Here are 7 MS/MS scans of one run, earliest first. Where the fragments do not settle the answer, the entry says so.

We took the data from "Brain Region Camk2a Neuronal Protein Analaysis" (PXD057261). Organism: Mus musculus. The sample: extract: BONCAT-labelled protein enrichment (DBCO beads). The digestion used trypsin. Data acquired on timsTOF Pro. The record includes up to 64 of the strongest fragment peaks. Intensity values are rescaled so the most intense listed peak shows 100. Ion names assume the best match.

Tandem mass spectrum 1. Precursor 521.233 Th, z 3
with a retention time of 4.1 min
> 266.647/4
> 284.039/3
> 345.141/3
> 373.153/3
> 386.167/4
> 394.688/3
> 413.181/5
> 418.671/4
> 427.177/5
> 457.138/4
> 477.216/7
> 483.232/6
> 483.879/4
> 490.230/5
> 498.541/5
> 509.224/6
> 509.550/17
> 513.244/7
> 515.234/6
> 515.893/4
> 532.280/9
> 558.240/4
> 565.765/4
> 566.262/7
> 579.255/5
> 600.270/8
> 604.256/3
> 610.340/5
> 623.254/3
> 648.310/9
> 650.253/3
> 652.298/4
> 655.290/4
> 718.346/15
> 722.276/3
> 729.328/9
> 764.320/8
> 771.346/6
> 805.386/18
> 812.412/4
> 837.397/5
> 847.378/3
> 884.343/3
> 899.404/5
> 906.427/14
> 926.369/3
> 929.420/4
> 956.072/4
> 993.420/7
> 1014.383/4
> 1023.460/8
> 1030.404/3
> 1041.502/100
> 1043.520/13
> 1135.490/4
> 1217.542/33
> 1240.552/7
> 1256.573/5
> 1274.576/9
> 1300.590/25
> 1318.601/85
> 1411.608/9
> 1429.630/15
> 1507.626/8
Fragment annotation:
y12+: 1318.601
y11+: 1217.542
y12-H2O+: 1300.590
y7+: 805.386
y13-NH3+: 1429.630
y6+: 718.346
y8+: 906.427
y4+: 532.280
y11-H2O++: 600.270
y9-H2O++: 513.244
prec-H2O+++: 515.234
int. TSSH: 413.181
y4++: 266.647
y10++: 565.765
b3+: 345.141
y7-NH3++: 394.688
b10+: 1030.404
Leading candidate: DQTSSHTSADDKNR, probability 99%
Modifications: none
Monoisotopic mass: 1560.6764 Da
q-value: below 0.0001
Species: Mus musculus
Stretches of unproven order: D1-Q2, S5-H6, A9-D10, D11-R14

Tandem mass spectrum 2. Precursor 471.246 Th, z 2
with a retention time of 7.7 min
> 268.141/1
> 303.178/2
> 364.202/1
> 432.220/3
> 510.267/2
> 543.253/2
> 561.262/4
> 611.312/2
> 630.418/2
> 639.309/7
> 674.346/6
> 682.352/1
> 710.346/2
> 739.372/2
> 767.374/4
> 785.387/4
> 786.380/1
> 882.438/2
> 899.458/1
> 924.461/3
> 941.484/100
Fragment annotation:
prec+: 941.484
b5+: 639.309
y6+: 674.346
y5+: 561.262
b7+: 767.374
y4+: 432.220
b6+: 710.346
b4+: 510.267
a5+: 611.312
y3+: 303.178
a7+: 739.372
y5-H2O+: 543.253
a6+: 682.352
b2+: 268.141
b3-NH3+: 364.202
Leading candidate: [Gln->pyro-Glu]-QRLEEAGR, probability 99%
Modifications: cyclisation to pyroglutamate on the N-terminus
Monoisotopic mass: 940.4726 Da
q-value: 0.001
Species: Mus musculus
Stretches of unproven order: Q1-R2

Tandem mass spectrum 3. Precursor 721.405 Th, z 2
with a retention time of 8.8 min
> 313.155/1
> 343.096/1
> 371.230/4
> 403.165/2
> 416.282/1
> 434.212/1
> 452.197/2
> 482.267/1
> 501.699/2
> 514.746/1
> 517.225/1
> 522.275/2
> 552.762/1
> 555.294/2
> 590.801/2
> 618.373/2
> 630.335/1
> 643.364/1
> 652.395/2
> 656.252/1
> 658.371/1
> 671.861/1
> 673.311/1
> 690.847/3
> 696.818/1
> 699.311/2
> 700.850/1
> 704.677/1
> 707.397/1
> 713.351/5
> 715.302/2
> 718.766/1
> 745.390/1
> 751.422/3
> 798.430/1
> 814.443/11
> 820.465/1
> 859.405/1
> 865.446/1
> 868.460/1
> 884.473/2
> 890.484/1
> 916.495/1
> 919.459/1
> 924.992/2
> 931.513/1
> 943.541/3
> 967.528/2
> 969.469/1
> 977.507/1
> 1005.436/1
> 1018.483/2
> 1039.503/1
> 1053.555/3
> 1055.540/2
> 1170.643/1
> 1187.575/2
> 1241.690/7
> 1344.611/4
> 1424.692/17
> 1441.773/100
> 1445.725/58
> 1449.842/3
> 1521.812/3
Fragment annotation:
y7+: 814.443
y11+: 1241.690
b4+: 371.230
y9-H2O+: 1053.555
b7-H2O+: 707.397
b5-H2O+: 482.267
Leading candidate: SIVAEKPSNQLQK, probability 90%
Modifications: none
Monoisotopic mass: 1440.7936 Da
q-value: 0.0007
Species: Mus musculus
Stretches of unproven order: S1-I2, V3-A4, E5-K6, P7-K13

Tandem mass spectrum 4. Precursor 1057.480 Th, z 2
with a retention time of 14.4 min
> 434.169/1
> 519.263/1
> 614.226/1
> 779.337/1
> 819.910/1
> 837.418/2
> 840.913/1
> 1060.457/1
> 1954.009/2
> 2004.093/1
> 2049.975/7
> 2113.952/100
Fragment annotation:
prec+: 2113.952
y7+: 837.418
y14++: 840.913
b4+: 434.169
Leading candidate: ASQM[Oxidation]IVSYDEHDVNNTFK, probability 60%

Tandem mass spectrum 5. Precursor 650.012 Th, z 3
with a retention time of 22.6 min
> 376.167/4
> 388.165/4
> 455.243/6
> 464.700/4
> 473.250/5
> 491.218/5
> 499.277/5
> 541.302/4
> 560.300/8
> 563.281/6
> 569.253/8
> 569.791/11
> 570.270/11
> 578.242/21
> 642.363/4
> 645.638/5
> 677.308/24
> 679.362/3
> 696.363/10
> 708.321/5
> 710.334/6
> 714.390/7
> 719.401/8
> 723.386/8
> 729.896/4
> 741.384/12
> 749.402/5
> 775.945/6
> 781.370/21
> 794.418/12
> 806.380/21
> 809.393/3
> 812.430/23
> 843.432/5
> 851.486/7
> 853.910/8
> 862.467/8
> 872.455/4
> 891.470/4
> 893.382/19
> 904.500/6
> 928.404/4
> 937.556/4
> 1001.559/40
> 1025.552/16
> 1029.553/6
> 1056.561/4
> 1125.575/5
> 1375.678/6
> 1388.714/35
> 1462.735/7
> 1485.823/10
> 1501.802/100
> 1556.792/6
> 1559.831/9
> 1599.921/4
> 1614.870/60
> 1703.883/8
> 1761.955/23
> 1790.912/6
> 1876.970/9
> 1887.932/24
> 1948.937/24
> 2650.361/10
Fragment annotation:
y12+: 1501.802
y13+: 1614.870
y8+: 1001.559
y11+: 1388.714
y14+: 1761.955
y15+: 1876.970
b5+: 560.300
y7+: 904.500
y8-CH4SO+: 937.556
Leading candidate: ADFILSYHPPIFRPM[Oxidation]K, probability 90%
Modifications: oxidation on M15
Monoisotopic mass: 1947.0077 Da
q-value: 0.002
Stretches of unproven order: S6-H8, P10-K16

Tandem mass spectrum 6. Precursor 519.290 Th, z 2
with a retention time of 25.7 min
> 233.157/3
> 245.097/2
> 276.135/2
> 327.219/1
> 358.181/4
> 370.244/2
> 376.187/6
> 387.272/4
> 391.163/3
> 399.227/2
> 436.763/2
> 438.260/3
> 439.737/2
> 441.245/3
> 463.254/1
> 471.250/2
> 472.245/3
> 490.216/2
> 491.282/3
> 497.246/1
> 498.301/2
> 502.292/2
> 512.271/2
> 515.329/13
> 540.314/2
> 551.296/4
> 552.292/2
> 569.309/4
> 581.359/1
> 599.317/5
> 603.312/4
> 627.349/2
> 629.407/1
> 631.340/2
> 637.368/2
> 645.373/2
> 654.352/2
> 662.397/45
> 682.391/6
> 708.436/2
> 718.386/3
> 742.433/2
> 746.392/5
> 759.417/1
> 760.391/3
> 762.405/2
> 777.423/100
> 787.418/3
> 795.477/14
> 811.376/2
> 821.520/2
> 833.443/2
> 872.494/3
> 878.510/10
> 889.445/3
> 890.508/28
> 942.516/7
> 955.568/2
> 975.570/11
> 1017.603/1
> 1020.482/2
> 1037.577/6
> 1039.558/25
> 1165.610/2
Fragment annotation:
y6+: 777.423
y5+: 662.397
y7+: 890.508
y4+: 515.329
prec+: 1037.577
b3+: 376.187
y3+: 387.272
y6-NH3+: 760.391
int. DFQ: 391.163
y7-H2O+: 872.494
int. FQ: 276.135
y3-NH3+: 370.244
y4-NH3+: 498.301
y5-NH3+: 645.373
y6-H2O+: 759.417
Leading candidate: FLDFQVLR, probability 99%
Modifications: none
Monoisotopic mass: 1036.5706 Da
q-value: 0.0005
Species: Mus musculus
Stretches of unproven order: V6-R8

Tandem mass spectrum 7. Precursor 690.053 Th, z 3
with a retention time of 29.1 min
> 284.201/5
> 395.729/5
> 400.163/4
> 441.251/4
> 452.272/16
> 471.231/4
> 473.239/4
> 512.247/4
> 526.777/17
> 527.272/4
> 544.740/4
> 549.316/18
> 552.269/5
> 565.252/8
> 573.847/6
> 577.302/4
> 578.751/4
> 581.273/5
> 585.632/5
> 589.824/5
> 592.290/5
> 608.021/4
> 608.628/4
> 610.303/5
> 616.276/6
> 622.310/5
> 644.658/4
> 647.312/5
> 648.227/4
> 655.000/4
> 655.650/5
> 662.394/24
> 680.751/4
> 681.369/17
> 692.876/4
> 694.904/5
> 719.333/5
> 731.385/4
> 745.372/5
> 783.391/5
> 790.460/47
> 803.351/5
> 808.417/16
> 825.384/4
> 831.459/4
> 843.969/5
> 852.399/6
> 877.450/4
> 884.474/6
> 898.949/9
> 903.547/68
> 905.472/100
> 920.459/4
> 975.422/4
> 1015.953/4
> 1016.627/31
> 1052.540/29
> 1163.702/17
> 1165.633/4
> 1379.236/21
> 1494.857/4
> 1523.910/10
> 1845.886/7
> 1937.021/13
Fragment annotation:
y7+: 905.472
b8+: 903.547
b7+: 790.460
b9+: 1016.627
y8+: 1052.540
b6+: 662.394
b5+: 549.316
y8++: 526.777
b10+: 1163.702
b8++: 452.272
y6+: 808.417
b10-NH3++: 573.847
b12++: 694.904
y14-H2O++: 843.969
b7++: 395.729
y9+: 1165.633
Leading candidate: LHLQGLQIIFPQYLQEK, probability 99%
Modifications: none
Monoisotopic mass: 2067.1517 Da
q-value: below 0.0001
Species: Mus musculus
Stretches of unproven order: L1-G5, Y13-K17